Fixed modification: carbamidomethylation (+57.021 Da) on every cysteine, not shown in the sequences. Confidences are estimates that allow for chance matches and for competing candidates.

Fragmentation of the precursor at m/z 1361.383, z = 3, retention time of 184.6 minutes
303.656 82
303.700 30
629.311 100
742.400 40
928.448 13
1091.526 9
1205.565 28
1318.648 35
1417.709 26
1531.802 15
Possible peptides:
1) GVQKPEFGLILGSGLGELAEEIENALVLNYADIPNWGR	60%
Peaks accounted for: [(629.311, "y5+"), (742.400, "y6+"), (928.448, "y8+"), (1091.526, "y9+"), (1205.565, "y10+"), (1318.648, "y11+"), (1417.709, "y12+")]

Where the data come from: organism=Streptococcus mutans serotype C. The sample: material: cytoplasmic membrane; medium: Terleckyj defined medium; genotype: wild type. The enzyme used for digestion was trypsin. Instrument | Q Exactive HF.